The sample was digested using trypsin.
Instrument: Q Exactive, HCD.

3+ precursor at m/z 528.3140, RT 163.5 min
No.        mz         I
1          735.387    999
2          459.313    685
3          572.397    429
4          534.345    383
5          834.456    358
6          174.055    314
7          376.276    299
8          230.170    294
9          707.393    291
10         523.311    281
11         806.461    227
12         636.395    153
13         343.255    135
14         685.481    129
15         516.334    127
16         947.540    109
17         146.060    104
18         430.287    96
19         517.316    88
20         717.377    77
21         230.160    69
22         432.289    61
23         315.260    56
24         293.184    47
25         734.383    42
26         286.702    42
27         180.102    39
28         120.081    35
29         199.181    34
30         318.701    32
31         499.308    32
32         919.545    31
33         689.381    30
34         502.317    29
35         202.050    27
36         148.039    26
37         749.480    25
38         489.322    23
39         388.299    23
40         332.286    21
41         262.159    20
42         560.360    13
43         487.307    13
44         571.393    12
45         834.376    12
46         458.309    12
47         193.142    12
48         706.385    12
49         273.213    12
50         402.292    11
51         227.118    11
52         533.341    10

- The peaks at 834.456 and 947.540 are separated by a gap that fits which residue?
  A residue mass of 113.084, that of leucine or isoleucine (L/I), matches the observed gap of 113.084.

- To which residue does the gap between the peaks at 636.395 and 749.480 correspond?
  The gap equals 113.085 and corresponds to leucine or isoleucine (L/I), which has a residue mass of 113.084.

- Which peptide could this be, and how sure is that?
  1. [TMT6plex]-LSSW[Dioxidation]VLLM[Oxidation]K[TMT6plex] (0.90)

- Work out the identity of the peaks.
  b4 735.387, y2-CH4SO 459.313, y3-CH4SO 572.397, b5 834.456, y1 376.276, cleaved tag 230.170, a4 707.393, y2 523.311, a5 806.461, y3 636.395, b1 343.255, y4-CH4SO 685.481, b6 947.540, b2 430.287, b3 517.316, b4-H2O 717.377, y2-CH4SO^2+ 230.160, a1 315.260, y3-CH4SO^2+ 286.702, y3^2+ 318.701, b3-H2O 499.308, a6 919.545, y4 749.480, a3 489.322, y2^2+ 262.159, a2 402.292

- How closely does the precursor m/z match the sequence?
  Computed m/z 528.3141, giving -0.3 ppm error.

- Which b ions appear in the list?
  b1, b2, b3, b4, b5 and b6.